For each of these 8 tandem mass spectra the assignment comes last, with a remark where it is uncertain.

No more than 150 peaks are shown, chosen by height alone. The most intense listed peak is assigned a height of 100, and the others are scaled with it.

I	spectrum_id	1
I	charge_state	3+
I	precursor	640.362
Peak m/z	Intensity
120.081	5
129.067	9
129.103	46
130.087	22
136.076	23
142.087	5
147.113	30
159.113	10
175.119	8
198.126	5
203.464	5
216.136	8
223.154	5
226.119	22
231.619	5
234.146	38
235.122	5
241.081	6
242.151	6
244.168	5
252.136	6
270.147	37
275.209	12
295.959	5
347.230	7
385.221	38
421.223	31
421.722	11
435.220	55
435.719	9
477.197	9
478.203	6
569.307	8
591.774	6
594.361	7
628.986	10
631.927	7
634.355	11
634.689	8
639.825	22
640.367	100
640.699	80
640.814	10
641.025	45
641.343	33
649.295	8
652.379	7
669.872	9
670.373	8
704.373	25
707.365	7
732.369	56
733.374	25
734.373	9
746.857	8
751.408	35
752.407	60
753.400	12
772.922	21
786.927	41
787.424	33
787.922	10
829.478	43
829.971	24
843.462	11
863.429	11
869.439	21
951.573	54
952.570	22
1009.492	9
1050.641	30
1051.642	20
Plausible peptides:
#1 IRDPSYHVTLRPHISK, almost certain
Calculated mass: 1918.0537 Da
Assigned peaks: y1 +K = 147.113, y2 +S = 234.146, y3 +I = 347.230, y8 = 951.573, y9 +V = 1050.641, y10++ +H = 594.361, b3 +IRD = 385.221, b5 +PS = 569.307, b6 +Y = 732.369, b7 +H = 869.439, b7++ = 435.220, b11++ = 669.872, b13++ +PH = 786.927, b14++ +I = 843.462, y1-H2O = 129.103, y1-NH3 = 130.087, y2-H2O = 216.136, a6 = 704.373, precursor-H2O+++ = 634.355, int PH = 235.122, immonium Y = 136.076, b7++ isotope = 435.719, precursor-H2O+++ isotope = 634.689, b11++ isotope = 670.373, b6 isotope = 733.374, b6 2nd isotope = 734.373, b13++ isotope = 787.424, b13++ 2nd isotope = 787.922, y8 isotope = 952.570, y9 isotope = 1051.642

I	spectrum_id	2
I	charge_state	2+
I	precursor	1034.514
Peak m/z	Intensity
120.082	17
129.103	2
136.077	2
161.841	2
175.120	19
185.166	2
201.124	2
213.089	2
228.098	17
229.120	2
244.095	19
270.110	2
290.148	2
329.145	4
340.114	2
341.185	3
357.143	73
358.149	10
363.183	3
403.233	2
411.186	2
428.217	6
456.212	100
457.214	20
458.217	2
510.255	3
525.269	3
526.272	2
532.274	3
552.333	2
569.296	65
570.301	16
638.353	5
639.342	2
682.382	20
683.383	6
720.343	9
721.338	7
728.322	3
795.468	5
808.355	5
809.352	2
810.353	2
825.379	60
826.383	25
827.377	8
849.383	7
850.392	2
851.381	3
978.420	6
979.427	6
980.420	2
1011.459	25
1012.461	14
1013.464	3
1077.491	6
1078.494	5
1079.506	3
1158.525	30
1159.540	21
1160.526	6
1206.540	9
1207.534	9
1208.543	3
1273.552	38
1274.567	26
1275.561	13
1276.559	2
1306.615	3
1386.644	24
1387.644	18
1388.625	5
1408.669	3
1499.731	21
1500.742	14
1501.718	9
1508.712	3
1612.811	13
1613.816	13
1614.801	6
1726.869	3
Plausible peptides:
#1 [+42.0106]-ANEVILLDFWPSMFGMR, almost certain
Calculated mass: 2066.9958 Da | Source protein: Glutathione S-transferase U19 (GSTU19, Q9ZRW8)
Assigned peaks: y1 +R = 175.120, y3 +GM = 363.183, y4 +F = 510.255, y6 +SM = 728.322, y7 +P = 825.379, y8 +W = 1011.459, y9 +F = 1158.525, y10 +D = 1273.552, y11 +L = 1386.644, y12 +L = 1499.731, y13 +I = 1612.811, b2 +[+42.0106]-AN = 228.098, b3 +E = 357.143, b4 +V = 456.212, b5 +I = 569.296, b6 +L = 682.382, b7 +L = 795.468, y7-NH3 = 808.355, b3-NH3 = 340.114, a3 = 329.145, a4 = 428.217, int EV-CO = 201.124, int EV = 229.120, int NE = 244.095, immonium F = 120.082, b3 isotope = 358.149, b4 isotope = 457.214, b4 2nd isotope = 458.217, b5 isotope = 570.301, b6 isotope = 683.383, y7-NH3 isotope = 809.352, y7-NH3 2nd isotope = 810.353, y7 isotope = 826.383, y8 isotope = 1012.461, y8 2nd isotope = 1013.464, y11 isotope = 1387.644, y12 isotope = 1500.742, y13 isotope = 1613.816

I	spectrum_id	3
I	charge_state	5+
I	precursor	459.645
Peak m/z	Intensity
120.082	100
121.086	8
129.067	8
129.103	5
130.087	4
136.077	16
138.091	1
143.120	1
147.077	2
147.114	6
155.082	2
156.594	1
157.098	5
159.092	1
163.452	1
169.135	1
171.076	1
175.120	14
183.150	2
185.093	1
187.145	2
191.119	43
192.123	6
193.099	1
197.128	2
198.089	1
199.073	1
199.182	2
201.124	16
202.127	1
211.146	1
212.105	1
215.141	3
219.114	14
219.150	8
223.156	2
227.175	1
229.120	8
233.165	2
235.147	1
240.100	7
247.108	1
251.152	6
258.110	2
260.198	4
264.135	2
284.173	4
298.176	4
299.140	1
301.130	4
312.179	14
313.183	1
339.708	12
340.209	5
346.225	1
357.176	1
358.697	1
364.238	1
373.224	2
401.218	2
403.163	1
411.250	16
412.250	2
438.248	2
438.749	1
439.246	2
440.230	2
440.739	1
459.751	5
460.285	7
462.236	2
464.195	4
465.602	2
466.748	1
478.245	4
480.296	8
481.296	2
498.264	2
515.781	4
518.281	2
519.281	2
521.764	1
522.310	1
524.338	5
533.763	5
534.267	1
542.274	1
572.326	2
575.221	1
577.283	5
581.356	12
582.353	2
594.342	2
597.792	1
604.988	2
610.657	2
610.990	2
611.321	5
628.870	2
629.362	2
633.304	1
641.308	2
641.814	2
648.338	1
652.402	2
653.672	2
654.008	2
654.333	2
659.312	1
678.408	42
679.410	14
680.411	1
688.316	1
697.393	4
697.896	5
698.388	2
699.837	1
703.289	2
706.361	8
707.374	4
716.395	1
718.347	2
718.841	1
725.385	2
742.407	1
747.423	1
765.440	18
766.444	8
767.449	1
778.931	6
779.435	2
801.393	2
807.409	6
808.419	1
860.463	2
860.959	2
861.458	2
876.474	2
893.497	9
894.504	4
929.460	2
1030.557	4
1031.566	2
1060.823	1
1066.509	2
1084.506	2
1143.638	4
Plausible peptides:
#1 AFVEQYYHILHQSPGLVHR, almost certain
Calculated mass: 2293.1756 Da
Assigned peaks: y1 +R = 175.120, y2 +H = 312.179, y2++ = 156.594, y3 +V = 411.250, y4 +L = 524.338, y5 +G = 581.356, y6 +P = 678.408, y6++ = 339.708, y7 +S = 765.440, y8 +Q = 893.497, y9 +H = 1030.557, y9++ = 515.781, y10 +L = 1143.638, y10++ = 572.326, y11++ +I = 628.870, y12++ +H = 697.393, y13++ +Y = 778.931, y14++ +Y = 860.463, b2 +AF = 219.114, b18+++ = 707.374, y7-H2O = 747.423, y8-NH3 = 876.474, y8-H2O++ = 438.248, a2 = 191.119, int PG = 155.082, int SP-CO = 157.098, int SP = 185.093, int IL-CO = 199.182, int VE-CO = 201.124, int HI-CO = 223.156, int IL = 227.175, int VE = 229.120, int EQ-H2O = 240.100, int HI = 251.152, int EQ = 258.110, int YH = 301.130, int VEQ = 357.176, int HIL = 364.238, int YYH = 464.195, int YYHI = 577.283, immonium F = 120.082, immonium Y = 136.077, immonium F isotope = 121.086, a2 isotope = 192.123, int VE-CO isotope = 202.127, y2 isotope = 313.183, y6++ isotope = 340.209, y3 isotope = 412.250, y8-H2O++ isotope = 438.749, y6 isotope = 679.410, y6 2nd isotope = 680.411, y12++ isotope = 697.896, y7 isotope = 766.444, y7 2nd isotope = 767.449, y13++ isotope = 779.435, y14++ isotope = 860.959, y14++ 2nd isotope = 861.458, y8 isotope = 894.504, y9 isotope = 1031.566

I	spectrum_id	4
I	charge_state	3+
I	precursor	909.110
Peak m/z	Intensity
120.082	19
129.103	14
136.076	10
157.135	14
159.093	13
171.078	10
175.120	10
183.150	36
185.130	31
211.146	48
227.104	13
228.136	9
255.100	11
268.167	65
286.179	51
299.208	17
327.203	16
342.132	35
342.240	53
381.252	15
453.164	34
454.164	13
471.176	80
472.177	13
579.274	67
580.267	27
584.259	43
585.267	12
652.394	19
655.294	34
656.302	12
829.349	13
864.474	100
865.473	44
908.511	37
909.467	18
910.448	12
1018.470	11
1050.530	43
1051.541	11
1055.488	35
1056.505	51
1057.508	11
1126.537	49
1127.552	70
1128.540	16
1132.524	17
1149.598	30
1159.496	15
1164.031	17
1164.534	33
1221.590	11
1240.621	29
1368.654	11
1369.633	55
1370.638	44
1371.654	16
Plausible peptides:
#1 AITLPGEGEIMDM[+15.9949]MAVADPDAVHAVR, less likely
#2 AITLPGEGEIMDMM[+15.9949]AVADPDAVHAVR, less likely
#3 AITLPGEGEIM[+15.9949]DMMAVADPDAVHAVR, less likely
Assigned peaks (first sequence): y1 +R = 175.120, y6 = 652.394, y8 +PD = 864.474, y10 +AD = 1050.530, y11 +V = 1149.598, y22++ = 1164.031, b2 +AI = 185.130, b3 +T = 286.179, b3-H2O = 268.167, b4-H2O = 381.252, a2 = 157.135, y8 isotope = 865.473, y10 isotope = 1051.541, y22++ isotope = 1164.534

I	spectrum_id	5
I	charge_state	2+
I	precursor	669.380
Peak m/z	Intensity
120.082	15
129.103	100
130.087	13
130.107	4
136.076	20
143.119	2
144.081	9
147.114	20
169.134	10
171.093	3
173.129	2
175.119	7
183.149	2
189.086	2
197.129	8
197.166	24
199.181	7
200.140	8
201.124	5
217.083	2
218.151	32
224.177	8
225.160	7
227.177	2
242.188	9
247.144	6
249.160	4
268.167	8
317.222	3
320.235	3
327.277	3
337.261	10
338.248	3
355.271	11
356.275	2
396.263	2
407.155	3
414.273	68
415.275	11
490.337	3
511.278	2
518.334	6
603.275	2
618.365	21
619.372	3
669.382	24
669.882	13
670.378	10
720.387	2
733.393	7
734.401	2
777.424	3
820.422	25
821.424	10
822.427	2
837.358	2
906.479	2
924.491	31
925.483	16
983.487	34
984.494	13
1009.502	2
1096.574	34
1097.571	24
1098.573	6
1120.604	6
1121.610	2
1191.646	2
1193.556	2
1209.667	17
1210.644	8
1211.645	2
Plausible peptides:
#1 KLLYSDGFPVAK, almost certain
Calculated mass: 1336.7391 Da | Source protein: LL-diaminopimelate aminotransferase, chloroplastic (DAP, Q93ZN9)
Assigned peaks: y1 +K = 147.114, y2 +A = 218.151, y3 +V = 317.222, y4 +P = 414.273, y6 +GF = 618.365, y7 +D = 733.393, y8 +S = 820.422, y9 +Y = 983.487, y10 +L = 1096.574, y11 +L = 1209.667, b2 +KL = 242.188, b3 +L = 355.271, b4 +Y = 518.334, b6 +SD = 720.387, b7 +G = 777.424, b8 +F = 924.491, b9++ +P = 511.278, b10 +V = 1120.604, b11 +A = 1191.646, y1-H2O = 129.103, y1-NH3 = 130.087, y2-H2O = 200.140, y2-NH3 = 201.124, y4-H2O = 396.263, b2-H2O = 224.177, b2-NH3 = 225.160, b3-H2O = 337.261, b3-NH3 = 338.248, b8-H2O = 906.479, a3 = 327.277, precursor++ = 669.382, int PV-CO = 169.134, int PV = 197.129, int LL-CO = 199.181, int LL = 227.177, int PVA = 268.167, immonium F = 120.082, immonium Y = 136.076, y1-H2O isotope = 130.107, b3 isotope = 356.275, y4 isotope = 415.275, y6 isotope = 619.372, precursor++ isotope = 669.882, precursor++ 2nd isotope = 670.378, y7 isotope = 734.401, y8 isotope = 821.424, y8 2nd isotope = 822.427, y9 isotope = 984.494, y10 isotope = 1097.571, y10 2nd isotope = 1098.573, b10 isotope = 1121.610

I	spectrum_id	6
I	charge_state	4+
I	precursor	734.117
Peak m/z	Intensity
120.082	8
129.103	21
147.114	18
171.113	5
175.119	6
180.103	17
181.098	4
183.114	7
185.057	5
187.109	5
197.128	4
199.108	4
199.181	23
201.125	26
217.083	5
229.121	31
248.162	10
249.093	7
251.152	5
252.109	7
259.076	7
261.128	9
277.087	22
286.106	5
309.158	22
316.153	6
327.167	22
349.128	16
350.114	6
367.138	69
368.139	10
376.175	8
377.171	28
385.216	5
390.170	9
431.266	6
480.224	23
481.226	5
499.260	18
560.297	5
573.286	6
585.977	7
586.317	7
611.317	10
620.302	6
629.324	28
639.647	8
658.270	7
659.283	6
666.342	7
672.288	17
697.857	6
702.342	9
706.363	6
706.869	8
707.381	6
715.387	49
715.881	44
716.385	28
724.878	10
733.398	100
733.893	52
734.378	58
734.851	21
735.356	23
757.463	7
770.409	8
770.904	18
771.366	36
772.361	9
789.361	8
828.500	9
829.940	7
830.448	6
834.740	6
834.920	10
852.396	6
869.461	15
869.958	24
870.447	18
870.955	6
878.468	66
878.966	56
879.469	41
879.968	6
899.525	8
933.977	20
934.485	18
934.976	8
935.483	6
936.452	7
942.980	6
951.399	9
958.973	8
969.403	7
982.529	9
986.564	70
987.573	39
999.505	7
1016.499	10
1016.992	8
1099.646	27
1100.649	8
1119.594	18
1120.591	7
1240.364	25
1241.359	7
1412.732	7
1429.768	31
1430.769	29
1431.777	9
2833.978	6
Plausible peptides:
#1 IDSESGTVIM[+15.9949]EPTQPNVHEQLINHTK, almost certain
Calculated mass: 2932.4237 Da | Source protein: Eukaryotic translation initiation factor 3 subunit E (TIF3E1, Q9C5Z3)
Assigned peaks: y1 +K = 147.114, y2 +T = 248.162, y3 +H = 385.216, y4 +N = 499.260, y8 = 982.529, y9 +H = 1119.594, y9++ = 560.297, y12 +PNV = 1429.768, y12++ = 715.387, y14++ +TQ = 829.940, y15++ +P = 878.468, y15+++ = 585.977, y16++ +E = 942.980, y17++ +M[+15.9949] = 1016.499, b2 +ID = 229.121, b3 +S = 316.153, b8 = 789.361, y1-H2O = 129.103, y12-NH3 = 1412.732, y12-H2O++ = 706.363, y12-NH3++ = 706.869, y13-H2O++ = 770.409, y13-NH3++ = 770.904, y15-H2O++ = 869.461, y15-NH3++ = 869.958, y16-H2O++ = 933.977, b7-H2O = 672.288, b8-H2O = 771.366, a2 = 201.125, int PT-CO = 171.113, int PT-H2O = 181.098, int PT = 199.108, int SE = 217.083, int M[+15.9949]E-CO = 249.093, int NH = 252.109, int M[+15.9949]E-H2O = 259.076, int IM[+15.9949] = 261.128, int M[+15.9949]E = 277.087, int PTQ-H2O = 309.158, int PTQ = 327.167, int IM[+15.9949]E = 390.170, int NVHE = 480.224, int NVHE isotope = 481.226, y15+++ isotope = 586.317, y14++ isotope = 830.448, y15++ isotope = 878.966, y15++ 2nd isotope = 879.469, y15++ 3rd isotope = 879.968, y16-H2O++ isotope = 934.485, y17++ isotope = 1016.992, y9 isotope = 1120.591, y12 isotope = 1430.769, y12 2nd isotope = 1431.777

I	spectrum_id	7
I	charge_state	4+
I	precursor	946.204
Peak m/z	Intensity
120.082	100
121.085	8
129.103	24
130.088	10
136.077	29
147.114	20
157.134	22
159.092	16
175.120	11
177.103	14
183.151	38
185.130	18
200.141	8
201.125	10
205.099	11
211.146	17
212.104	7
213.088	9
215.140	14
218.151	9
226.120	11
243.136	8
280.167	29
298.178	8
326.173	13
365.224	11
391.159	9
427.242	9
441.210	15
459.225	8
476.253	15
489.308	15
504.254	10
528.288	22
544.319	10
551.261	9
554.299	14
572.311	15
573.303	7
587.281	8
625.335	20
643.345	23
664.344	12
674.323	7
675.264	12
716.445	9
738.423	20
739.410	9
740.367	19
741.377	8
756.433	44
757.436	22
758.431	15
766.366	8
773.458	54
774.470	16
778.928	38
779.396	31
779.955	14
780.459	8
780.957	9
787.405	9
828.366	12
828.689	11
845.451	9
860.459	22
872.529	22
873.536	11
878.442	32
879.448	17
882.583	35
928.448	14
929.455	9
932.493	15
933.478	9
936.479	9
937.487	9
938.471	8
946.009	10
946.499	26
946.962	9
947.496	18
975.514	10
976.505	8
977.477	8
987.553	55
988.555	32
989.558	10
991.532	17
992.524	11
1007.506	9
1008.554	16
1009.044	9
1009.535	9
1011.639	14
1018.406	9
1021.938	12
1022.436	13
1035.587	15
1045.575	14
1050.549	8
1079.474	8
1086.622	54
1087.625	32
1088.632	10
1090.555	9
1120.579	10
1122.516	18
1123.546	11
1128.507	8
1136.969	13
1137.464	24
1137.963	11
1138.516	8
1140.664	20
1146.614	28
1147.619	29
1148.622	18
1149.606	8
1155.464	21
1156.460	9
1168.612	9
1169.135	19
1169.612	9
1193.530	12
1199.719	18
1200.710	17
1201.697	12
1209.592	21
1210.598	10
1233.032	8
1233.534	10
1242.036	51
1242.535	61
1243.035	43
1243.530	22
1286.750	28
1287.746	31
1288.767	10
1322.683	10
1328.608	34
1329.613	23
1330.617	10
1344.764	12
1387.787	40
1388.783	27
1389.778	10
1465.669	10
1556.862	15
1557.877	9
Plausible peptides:
#1 AITGGATALPLSFVPIDDGFEEDHPSTDTSPDYFAK, highly likely
Calculated mass: 3780.7683 Da
Assigned peaks: y1 +K = 147.114, y2 +A = 218.151, y3 +F = 365.224, y4 +Y = 528.288, y6 +PD = 740.367, y8 +TS = 928.448, y12 = 1328.608, y13 +H = 1465.669, y18++ = 1021.938, y20++ +DD = 1136.969, y22++ +PI = 1242.036, y22+++ = 828.366, b2 +AI = 185.130, b7 = 572.311, b8 +A = 643.345, b9 +L = 756.433, y1-H2O = 129.103, y1-NH3 = 130.088, y2-H2O = 200.141, y2-NH3 = 201.125, y22-H2O++ = 1233.032, b7-H2O = 554.299, b8-H2O = 625.335, b9-H2O = 738.423, b12-H2O = 1035.587, a2 = 157.134, int PLS-H2O = 280.167, int PLS = 298.178, int PID = 326.173, int PLSFV = 544.319, immonium F = 120.082, immonium Y = 136.077, immonium F isotope = 121.085, y6 isotope = 741.377, b9 isotope = 757.436, y8 isotope = 929.455, y18++ isotope = 1022.436, y20++ isotope = 1137.464, y20++ 2nd isotope = 1137.963, y22-H2O++ isotope = 1233.534, y22++ isotope = 1242.535, y22++ 2nd isotope = 1243.035, y22++ 3rd isotope = 1243.530, y12 isotope = 1329.613, y12 2nd isotope = 1330.617

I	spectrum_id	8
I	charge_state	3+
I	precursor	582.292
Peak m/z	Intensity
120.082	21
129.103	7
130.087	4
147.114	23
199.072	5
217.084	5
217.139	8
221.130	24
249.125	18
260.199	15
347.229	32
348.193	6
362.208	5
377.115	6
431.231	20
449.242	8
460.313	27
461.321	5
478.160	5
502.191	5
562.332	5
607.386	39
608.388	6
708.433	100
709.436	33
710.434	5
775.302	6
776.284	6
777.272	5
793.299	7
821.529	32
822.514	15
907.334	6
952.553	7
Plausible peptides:
#1 VNDM[+15.9949]TSEMITFLSIK, highly likely
Calculated mass: 1743.8423 Da
Assigned peaks: y1 +K = 147.114, y2 +I = 260.199, y3 +S = 347.229, y4 +L = 460.313, y5 +F = 607.386, y6 +T = 708.433, y7 +I = 821.529, y8 +M = 952.553, b7 = 793.299, y1-H2O = 129.103, y1-NH3 = 130.087, b7-H2O = 775.302, b7-NH3 = 776.284, b8-NH3 = 907.334, int SE-H2O = 199.072, int SE = 217.084, int TF-CO = 221.130, int TF = 249.125, int FLS = 348.193, int ITF = 362.208, int NDM[+15.9949] = 377.115, int TFLS = 449.242, int NDM[+15.9949]T = 478.160, immonium F = 120.082, y4 isotope = 461.321, y5 isotope = 608.388, y6 isotope = 709.436, y6 2nd isotope = 710.434

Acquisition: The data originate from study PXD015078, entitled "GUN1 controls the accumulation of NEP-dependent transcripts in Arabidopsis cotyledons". Species of origin: Arabidopsis thaliana. Soluble protein extracts from 6-day-old seedlings grown on plates with or without the plastid translation inhibitor lincomycin were analysed by DDA proteomics to find chloroplast transit peptide fragments. Wild type and gun1 mutants were compared; the runs here are wild type (Col-0) only. Proteins were digested with trypsin. The measurements were made on Q Exactive.